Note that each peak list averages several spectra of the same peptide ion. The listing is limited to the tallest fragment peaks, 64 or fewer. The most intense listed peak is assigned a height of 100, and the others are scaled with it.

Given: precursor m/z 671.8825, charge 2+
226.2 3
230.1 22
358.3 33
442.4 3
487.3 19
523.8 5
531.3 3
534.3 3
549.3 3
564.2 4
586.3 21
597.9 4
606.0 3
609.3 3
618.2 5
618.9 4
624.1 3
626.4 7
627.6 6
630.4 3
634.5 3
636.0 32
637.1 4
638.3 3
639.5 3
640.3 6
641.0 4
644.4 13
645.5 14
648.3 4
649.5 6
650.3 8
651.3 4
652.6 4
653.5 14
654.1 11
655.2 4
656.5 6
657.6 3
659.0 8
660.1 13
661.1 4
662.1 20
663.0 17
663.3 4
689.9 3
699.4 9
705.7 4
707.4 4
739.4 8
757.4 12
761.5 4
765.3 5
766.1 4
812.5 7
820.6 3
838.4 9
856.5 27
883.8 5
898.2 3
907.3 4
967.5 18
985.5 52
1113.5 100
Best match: SALTSAILVEKPN
Match confidence: 99%
Runners-up: -
PTMs: none; Molecular formula: C59H103N15O20; Matched intensity: 56%; Residues whose order the peaks leave open: S1-A6, P12-N13
Fragment matches:
mz,ion
230.1,y2
358.3,y3
487.3,y4
531.3,b6
586.3,y5
626.4,b7-H2O
644.4,b7
699.4,y6
739.4,b8-H2O
757.4,b8
812.5,y7
838.4,b9-H2O
856.5,b9
967.5,b10-H2O
985.5,b10
1113.5,b11

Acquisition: Sample species: Schizosaccharomyces pombe. Fragmentation used: CID. MS2 resolution: low (0.5 m/z tolerance).